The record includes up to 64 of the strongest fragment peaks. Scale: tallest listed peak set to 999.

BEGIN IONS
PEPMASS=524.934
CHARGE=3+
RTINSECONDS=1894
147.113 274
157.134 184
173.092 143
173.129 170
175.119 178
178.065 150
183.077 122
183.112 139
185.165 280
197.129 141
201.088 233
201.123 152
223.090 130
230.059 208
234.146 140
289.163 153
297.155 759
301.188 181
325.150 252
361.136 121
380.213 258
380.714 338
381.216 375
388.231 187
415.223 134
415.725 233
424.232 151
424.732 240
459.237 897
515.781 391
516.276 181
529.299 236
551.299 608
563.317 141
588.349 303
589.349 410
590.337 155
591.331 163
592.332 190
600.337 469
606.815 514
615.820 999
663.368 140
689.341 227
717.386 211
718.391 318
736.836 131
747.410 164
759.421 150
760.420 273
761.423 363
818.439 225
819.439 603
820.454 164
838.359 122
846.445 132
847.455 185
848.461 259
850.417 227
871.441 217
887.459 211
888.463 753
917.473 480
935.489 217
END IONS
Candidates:
1. EGGVEALPTREEASK, 0.90
Modified residues: none | Molecular formula: C65H109N19O26 | Bonds covered: 6 of 14 | Protein's organism: Bos taurus | Residues whose order the peaks leave open: E1-V4, P8-A13
Peak annotations:
615.820  y11^2
459.237  y8^2
551.299  y10^2
606.815  y11-18^2
917.473  y8
515.781  y9^2
147.113  y1
325.150  b4-18
234.146  y2

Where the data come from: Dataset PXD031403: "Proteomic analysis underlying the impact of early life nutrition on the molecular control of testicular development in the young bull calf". Sample origin: Bos taurus. Testis tissue homogenized, digested with PreOmics iST kit; label-free DDA on Q Exactive HF-X with M-Class UPLC, C18 column, 85 min gradient. Sample conditions: material: testes parenchyma. Protein cleavage by trypsin. The fragmentation method was HCD.